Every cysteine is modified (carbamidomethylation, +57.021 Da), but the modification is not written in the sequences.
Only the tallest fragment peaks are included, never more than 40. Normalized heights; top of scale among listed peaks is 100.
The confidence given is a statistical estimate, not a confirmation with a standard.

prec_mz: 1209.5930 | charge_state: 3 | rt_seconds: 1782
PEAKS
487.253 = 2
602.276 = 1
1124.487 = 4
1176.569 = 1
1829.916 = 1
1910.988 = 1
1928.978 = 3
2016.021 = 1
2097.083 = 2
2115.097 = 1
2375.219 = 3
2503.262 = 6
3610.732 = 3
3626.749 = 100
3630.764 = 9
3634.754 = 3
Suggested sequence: YCVRPNSGIIDPGSIVTVSVM(+15.99)LQPFDYDPNEK - 0.90
Matched intensity: 90%
Protein's organism: Mus musculus
Measured neutral mass: 3625.757 Da
Residues whose order the peaks leave open: Y1-D11, P12-T17, M21-L22, P24-Y27, P29-K32
Ion assignments: y(4) 487.253; y(5) 602.276; y(9) 1124.487; y(21)^2 1176.569; b(17) 1829.916; b(18) 1928.978; b(19) 2016.021; b(20) 2115.097; b(22) 2375.219; b(23) 2503.262; b(18)-18 1910.988; b(20)-18 2097.083; precursor 3626.749

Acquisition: In terms of species, the sample is from Mus musculus. Experimental condition: extract: BONCAT-labelled protein enrichment (DBCO beads). The enzyme used for digestion was trypsin. What were the spectra measured on? timsTOF Pro.